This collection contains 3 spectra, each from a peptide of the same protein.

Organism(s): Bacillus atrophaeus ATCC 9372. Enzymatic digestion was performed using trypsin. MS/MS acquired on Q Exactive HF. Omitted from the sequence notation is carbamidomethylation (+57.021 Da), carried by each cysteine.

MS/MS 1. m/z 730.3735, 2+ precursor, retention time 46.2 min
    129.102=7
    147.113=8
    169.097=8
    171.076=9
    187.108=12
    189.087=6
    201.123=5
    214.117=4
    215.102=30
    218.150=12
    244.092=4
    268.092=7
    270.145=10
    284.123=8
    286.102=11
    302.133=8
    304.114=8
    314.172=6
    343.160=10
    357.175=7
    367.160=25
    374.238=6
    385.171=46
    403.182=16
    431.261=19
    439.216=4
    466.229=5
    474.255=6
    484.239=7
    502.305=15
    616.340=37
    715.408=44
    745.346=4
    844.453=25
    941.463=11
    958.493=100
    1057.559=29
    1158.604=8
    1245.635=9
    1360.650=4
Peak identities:
147.11 y1 +K
218.15 y2 +A
374.24 y4 +GV
431.26 y5 +G
502.31 y6 +A
616.34 y7 +N
715.41 y8 +V
844.45 y9 +E
958.49 y10 +N
1057.56 y11 +V
1158.60 y12 +T
1245.64 y13 +S
1360.65 y14 +D
215.10 b2 +VD
302.13 b3 +S
403.18 b4 +T
745.35 b7 +VNE
129.10 y1-H2O
201.12 y2-NH3
941.46 y10-NH3
284.12 b3-H2O
385.17 b4-H2O
484.24 b5-H2O
187.11 a2
171.08 ST-H2O internal
189.09 ST internal
214.12 VN internal
244.09 NE internal
286.10 DST-H2O internal
304.11 DST internal
343.16 VNE internal
Candidates:
1) VDSTVNEVNAGGVAK (near certain)

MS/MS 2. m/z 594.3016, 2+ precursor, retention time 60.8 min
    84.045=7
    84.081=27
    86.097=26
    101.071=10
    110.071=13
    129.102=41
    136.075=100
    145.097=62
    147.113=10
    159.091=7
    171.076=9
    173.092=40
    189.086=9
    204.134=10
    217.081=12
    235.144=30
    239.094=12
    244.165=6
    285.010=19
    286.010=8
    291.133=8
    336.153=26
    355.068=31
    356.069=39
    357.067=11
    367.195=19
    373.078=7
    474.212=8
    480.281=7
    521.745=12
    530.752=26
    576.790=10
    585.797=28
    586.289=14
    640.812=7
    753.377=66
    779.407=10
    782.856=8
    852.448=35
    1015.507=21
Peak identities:
147.11 y1 +K
204.13 y2 +G
367.20 y3 +Y
480.28 y4 +L
753.38 y7 +GSE
852.45 y8 +V
1015.51 y9 +Y
173.09 b2 +TA
336.15 b3 +Y
129.10 y1-H2O
145.10 a2
189.09 SE-CO internal
217.08 SE internal
84.05 E-H2O immonium
84.08 K-NH3 immonium
86.10 L/I immonium
136.08 Y immonium
Candidates:
1) TAYVGSELYGK (near certain)

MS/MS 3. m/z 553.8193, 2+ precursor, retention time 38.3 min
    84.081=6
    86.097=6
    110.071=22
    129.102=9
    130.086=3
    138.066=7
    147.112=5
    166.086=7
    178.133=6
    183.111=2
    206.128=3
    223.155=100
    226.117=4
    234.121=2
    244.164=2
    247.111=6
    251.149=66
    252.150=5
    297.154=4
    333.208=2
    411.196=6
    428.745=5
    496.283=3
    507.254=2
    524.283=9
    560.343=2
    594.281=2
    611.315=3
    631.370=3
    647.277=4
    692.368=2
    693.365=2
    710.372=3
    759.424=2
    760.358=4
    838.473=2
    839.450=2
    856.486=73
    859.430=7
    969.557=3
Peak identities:
147.11 y1 +K
333.21 y3 +SV
560.34 y5 +NI
631.37 y6 +A
759.42 y7 +Q
856.49 y8 +P
428.75 y8^2
969.56 y9 +I
251.15 b2 +HI
129.10 y1-H2O
130.09 y1-NH3
838.47 y8-H2O
839.45 y8-NH3
223.16 a2
226.12 PQ internal
297.15 PQA internal
411.20 PQAN internal
524.28 PQANI internal
611.32 PQANIS internal
84.08 K-NH3 immonium
86.10 L/I immonium
110.07 H immonium
Candidates:
1) HIPQANISVK (near certain)

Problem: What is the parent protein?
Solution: D-3-phosphoglycerate dehydrogenase (BATR1942_09415, A0ABM5LY76).

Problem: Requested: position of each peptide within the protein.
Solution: HIPQANISVK (113-122), TAYVGSELYGK (129-139), VDSTVNEVNAGGVAK (376-390).

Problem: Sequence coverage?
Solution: Of the 525 residues in the protein, the peptides cover 36, or 7%.